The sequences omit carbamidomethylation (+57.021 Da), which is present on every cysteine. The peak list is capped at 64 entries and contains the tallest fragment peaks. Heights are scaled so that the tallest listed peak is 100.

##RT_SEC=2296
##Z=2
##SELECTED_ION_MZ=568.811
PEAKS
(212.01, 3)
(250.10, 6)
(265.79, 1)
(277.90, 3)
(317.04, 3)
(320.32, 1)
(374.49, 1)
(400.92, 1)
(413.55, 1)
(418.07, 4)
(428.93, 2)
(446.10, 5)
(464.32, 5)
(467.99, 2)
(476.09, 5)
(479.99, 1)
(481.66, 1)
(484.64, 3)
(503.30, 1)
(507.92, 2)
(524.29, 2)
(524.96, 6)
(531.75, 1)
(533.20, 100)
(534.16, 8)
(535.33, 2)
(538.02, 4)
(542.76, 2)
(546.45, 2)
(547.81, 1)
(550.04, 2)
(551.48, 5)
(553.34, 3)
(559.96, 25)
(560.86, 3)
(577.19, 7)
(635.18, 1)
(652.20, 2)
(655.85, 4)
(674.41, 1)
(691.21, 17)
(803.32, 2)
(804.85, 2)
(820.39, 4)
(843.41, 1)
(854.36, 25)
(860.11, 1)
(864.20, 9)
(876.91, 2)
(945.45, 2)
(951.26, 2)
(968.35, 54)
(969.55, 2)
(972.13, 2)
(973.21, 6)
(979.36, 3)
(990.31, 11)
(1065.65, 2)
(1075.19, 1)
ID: APNYNLFGIK, probability 99%
Chemical formula: C54H81N13O14
Monoisotopic mass: 1135.6026 Da
Cleavages seen: 8 of 9
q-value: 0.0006
From protein: Peptidoglycan hydrolase (C8U37_109147, A0A2T5IKN3)
Precursor neutral mass: 1135.607 Da
Order not fixed by the main ion series: G8-I9
Marked peaks: 533.20: y9++, 968.35: y8, 854.36: y7, 691.21: y6, 990.31: b9, 577.19: y5, 464.32: y4, 820.39: b7, 418.07: a4, 317.04: y3, 484.64: y8++, 951.26: y8-NH3, 803.32: b7-NH3

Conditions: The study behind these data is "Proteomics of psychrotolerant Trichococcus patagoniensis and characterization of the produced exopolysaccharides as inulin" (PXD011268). The sample derives from Trichococcus patagoniensis. Recorded for this sample: strain: DSM 18806T; material: cells; treatment: growth at 30 °C; extract: French press lysate, in-gel tryptic digest; fraction: gel slice d. Protein digestion was performed with trypsin. MS instrument: LTQ Orbitrap | fragmentation: CID. Fragment tolerance: 0.5 m/z.